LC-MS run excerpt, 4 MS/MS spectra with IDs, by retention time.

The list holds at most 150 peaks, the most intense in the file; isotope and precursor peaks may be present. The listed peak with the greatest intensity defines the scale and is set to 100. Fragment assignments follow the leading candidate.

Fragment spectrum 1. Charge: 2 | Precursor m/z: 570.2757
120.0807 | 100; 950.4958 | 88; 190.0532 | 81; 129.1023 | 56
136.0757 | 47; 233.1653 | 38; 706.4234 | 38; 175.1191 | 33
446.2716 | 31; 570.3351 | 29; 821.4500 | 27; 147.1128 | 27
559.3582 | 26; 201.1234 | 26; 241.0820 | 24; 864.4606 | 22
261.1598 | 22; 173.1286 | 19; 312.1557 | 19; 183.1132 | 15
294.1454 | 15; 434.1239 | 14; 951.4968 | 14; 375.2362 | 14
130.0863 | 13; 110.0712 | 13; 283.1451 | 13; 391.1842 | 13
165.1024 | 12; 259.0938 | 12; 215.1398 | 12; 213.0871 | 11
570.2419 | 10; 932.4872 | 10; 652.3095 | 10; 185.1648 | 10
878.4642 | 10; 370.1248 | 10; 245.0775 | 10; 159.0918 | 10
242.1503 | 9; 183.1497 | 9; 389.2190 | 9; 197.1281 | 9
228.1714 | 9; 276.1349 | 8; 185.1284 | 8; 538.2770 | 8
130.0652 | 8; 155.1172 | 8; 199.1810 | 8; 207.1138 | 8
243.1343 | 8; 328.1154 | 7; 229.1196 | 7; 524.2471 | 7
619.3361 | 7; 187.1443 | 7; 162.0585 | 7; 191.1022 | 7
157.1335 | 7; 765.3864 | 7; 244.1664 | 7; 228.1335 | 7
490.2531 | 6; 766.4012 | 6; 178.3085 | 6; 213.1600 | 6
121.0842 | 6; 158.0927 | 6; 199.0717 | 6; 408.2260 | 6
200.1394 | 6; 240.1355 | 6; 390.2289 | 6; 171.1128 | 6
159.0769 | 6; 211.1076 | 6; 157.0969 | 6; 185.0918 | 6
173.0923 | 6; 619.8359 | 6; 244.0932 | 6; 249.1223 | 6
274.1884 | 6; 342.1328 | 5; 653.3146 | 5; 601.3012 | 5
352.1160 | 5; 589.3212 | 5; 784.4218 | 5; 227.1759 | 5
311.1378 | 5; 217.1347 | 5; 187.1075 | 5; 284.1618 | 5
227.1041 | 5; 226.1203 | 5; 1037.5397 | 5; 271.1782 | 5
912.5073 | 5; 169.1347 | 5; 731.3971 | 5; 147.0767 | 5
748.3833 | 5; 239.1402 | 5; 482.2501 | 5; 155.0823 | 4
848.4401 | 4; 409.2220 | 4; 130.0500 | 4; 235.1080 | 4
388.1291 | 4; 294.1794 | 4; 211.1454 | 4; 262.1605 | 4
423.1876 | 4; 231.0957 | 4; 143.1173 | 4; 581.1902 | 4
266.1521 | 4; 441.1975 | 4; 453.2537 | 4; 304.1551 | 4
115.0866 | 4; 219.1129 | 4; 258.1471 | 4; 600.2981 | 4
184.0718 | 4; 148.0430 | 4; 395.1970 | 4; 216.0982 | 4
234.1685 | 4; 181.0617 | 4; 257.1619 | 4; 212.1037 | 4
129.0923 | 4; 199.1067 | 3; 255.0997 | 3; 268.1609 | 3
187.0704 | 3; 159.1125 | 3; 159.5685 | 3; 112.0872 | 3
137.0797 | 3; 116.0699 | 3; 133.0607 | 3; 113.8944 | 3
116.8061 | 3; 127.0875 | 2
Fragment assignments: 112.0872 imm. R-NH3; 120.0807 imm. F; 121.0842 imm. F 13C; 158.0927 y1-NH3; 162.0585 a1; 175.1191 y1; 190.0532 b1; 255.0997 b2-CH4SO; 257.1619 y2-NH3; 271.1782 y5-H2O(2+); 274.1884 y2; 370.1248 b3-CH4SO; 375.2362 y3; 434.1239 b3; 446.2716 y4; 538.2770 p-CH4SO(2+); 559.3582 y5; 581.1902 b4; 706.4234 y6; 821.4500 y7; 932.4872 y8-H2O; 950.4958 y8; 951.4968 y8 13C
Best match: [+42.0106]-M[+15.9949]EDFLATVR
Match probability: 0.99
Lower-ranked matches: none close
Calculated monoisotopic mass: 1138.5329 Da
Bond coverage: 8 of 8

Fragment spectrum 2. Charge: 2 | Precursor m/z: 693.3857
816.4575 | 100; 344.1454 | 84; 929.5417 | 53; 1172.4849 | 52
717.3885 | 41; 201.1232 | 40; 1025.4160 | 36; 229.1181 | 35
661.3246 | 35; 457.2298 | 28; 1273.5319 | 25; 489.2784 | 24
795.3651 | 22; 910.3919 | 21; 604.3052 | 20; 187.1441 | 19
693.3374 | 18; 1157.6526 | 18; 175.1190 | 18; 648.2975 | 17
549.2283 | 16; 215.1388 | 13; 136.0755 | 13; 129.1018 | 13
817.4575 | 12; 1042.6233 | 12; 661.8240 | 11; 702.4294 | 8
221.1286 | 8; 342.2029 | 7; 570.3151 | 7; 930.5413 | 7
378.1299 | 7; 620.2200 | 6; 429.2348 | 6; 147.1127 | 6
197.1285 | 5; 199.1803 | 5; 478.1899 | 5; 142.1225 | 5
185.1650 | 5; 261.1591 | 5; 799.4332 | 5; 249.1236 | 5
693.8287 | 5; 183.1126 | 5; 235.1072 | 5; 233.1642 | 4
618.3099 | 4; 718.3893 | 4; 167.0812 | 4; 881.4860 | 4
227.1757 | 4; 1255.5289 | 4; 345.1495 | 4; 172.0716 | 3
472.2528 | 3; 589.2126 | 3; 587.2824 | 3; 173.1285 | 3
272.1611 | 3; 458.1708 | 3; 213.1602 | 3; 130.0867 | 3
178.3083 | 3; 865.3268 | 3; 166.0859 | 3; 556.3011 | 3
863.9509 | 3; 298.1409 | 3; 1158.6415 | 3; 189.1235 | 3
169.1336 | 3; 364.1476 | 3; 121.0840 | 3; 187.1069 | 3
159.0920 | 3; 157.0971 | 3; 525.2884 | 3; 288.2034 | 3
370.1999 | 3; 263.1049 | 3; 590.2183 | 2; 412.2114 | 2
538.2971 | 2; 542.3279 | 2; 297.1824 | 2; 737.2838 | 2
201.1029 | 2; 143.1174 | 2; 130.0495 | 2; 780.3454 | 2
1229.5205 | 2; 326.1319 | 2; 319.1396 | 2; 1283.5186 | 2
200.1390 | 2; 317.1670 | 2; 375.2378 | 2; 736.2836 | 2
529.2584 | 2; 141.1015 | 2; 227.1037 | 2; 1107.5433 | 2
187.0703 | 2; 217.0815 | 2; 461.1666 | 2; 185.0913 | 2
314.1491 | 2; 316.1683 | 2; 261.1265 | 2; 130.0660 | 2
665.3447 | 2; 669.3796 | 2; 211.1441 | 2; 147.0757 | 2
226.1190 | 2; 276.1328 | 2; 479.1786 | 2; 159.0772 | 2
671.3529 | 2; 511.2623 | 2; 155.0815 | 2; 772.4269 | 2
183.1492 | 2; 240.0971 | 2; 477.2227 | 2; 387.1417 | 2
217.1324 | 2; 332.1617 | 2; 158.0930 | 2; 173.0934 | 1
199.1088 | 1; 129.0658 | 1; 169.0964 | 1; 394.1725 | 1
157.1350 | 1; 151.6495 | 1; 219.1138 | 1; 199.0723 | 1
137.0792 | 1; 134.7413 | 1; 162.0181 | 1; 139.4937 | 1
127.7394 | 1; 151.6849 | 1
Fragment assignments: 158.0930 y1-NH3; 175.1190 y1; 185.1650 int. IV-CO; 199.1803 int. LI-CO; 201.1232 a2; 213.1602 int. IV; 227.1757 int. LI; 229.1181 b2; 288.2034 y2; 326.1319 b3-H2O; 342.2029 int. LDL; 344.1454 b3; 345.1495 b3 13C; 375.2378 y3; 429.2348 a4; 457.2298 b4; 472.2528 y4-NH3; 489.2784 y4; 570.3151 b5; 587.2824 y5-NH3; 604.3052 y5; 669.3796 b6; 717.3885 y6; 718.3893 y6 13C; 799.4332 y7-NH3; 816.4575 y7; 817.4575 y7 13C; 929.5417 y8; 930.5413 y8 13C; 1042.6233 y9; 1157.6526 y10
Best match: DLDLIVLDNSLR
Match probability: 0.99
Lower-ranked matches: none close
Calculated monoisotopic mass: 1384.7562 Da
Bond coverage: 10 of 11

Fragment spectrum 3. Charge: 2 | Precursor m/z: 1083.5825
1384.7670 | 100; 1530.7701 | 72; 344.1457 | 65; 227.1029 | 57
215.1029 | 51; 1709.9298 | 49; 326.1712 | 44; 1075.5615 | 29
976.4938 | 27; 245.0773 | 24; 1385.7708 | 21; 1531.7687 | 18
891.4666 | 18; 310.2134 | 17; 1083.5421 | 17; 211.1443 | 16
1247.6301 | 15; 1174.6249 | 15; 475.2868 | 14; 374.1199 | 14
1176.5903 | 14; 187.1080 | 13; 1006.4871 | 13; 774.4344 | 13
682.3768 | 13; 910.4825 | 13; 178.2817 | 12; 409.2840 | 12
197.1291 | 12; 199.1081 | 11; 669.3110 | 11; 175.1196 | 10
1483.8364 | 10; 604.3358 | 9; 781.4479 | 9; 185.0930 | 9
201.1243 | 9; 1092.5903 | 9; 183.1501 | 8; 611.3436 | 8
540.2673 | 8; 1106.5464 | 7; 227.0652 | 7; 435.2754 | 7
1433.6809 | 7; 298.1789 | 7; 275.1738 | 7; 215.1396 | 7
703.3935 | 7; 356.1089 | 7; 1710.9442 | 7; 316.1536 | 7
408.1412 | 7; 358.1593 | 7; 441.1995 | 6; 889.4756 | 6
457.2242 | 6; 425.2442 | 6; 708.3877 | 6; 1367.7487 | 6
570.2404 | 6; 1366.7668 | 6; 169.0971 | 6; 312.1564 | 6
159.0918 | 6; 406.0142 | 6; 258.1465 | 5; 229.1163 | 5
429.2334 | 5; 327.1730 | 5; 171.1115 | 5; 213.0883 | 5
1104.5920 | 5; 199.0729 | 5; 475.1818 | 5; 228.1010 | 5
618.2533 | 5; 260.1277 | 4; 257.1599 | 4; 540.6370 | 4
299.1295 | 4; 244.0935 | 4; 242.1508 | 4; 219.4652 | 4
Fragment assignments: 171.1115 int. GI; 183.1501 int. IP-CO; 187.1080 a2; 197.1291 int. VP; 199.1081 int. PE-CO; 201.1243 int. SL; 211.1443 int. IP; 215.1029 b2; 227.0652 int. DE-H2O; 227.1029 int. PE; 229.1163 int. EV; 242.1508 int. LQ; 245.0773 int. DE; 257.1599 y2-H2O; 258.1465 y2-NH3; 275.1738 y2; 310.2134 int. VPL; 316.1536 a3; 326.1712 int. PEV; 327.1730 int. PEV 13C; 344.1457 b3; 358.1593 int. DEI; 409.2840 int. VPLV; 429.2334 a4; 457.2242 b4; 475.2868 y4; 604.3358 y5; 611.3436 int. PLVVSD; 774.4344 y7; 976.4938 y9; 1075.5615 y10; 1174.6249 y11; 1366.7668 y13-H2O; 1367.7487 y13-NH3; 1384.7670 y13; 1385.7708 y13 13C; 1483.8364 y14; 1709.9298 y16; 1710.9442 y16 13C
Best match: VDEIPEVPLVVSDGIESLQK
Match probability: 0.99
Lower-ranked matches: none close
Calculated monoisotopic mass: 2165.1467 Da
Bond coverage: 12 of 19

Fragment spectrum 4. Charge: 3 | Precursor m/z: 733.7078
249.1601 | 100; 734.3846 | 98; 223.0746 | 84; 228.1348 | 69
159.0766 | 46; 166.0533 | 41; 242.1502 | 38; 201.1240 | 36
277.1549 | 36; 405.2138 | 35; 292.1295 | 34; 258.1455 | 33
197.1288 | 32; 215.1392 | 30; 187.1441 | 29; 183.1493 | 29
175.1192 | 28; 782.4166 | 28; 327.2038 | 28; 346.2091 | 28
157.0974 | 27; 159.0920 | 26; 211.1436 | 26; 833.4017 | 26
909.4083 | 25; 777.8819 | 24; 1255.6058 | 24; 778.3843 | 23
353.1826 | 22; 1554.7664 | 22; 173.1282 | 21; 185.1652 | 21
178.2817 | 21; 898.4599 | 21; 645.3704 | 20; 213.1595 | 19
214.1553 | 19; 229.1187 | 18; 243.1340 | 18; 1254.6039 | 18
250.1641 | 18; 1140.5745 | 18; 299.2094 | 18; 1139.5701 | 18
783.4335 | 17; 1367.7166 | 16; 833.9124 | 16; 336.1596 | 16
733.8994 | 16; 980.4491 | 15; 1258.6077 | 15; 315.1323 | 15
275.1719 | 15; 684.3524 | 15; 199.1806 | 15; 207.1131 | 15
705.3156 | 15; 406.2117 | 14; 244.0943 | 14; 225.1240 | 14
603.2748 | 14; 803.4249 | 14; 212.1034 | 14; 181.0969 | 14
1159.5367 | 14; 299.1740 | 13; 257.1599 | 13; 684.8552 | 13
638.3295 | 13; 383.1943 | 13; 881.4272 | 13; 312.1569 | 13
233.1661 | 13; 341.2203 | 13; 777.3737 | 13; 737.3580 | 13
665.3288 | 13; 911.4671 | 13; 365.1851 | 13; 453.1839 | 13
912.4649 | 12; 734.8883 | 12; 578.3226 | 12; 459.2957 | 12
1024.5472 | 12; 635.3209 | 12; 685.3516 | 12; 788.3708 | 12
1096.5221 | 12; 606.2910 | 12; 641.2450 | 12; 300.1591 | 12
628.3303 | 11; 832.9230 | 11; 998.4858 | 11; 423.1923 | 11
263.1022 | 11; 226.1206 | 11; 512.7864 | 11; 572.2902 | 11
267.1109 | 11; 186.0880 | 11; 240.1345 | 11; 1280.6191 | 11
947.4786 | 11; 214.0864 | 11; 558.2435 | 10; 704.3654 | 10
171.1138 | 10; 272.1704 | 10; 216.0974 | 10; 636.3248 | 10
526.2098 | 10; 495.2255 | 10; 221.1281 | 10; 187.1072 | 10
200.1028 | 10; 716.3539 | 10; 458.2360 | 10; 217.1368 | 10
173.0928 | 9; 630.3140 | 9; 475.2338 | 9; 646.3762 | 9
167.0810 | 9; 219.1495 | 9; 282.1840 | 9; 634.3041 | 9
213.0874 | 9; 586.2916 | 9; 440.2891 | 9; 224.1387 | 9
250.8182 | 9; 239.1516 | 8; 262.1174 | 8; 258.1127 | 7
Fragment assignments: 159.0920 imm. W; 249.1601 a2; 250.1641 a2 13C; 257.1599 y2-H2O; 258.1455 y2-NH3; 275.1719 y2; 277.1549 b2; 299.1740 int. LQG; 315.1323 int. QGE; 346.2091 y3; 405.2138 b3; 459.2957 y4; 512.7864 y8(2+); 645.3704 y5; 646.3762 y5 13C; 684.3524 y11(2+); 684.8552 y11(2+) 13C; 685.3516 y11(2+) 13C2; 777.3737 y13(2+); 777.8819 b13(2+); 778.3843 b13(2+) 13C; 782.4166 y6; 911.4671 y7; 912.4649 y7 13C; 1024.5472 y8; 1139.5701 y9; 1140.5745 y9 13C; 1254.6039 y10; 1255.6058 y10 13C; 1367.7166 y11; 1554.7664 b13
Best match: LYQLQGEIDDLEHWIAQK
Match probability: 0.99
Lower-ranked matches: none close
Calculated monoisotopic mass: 2198.1008 Da
Bond coverage: 13 of 17

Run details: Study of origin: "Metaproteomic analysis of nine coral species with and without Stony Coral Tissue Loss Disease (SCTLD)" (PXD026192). Cleavage enzyme: trypsin. MS used: Orbitrap Fusion Lumos.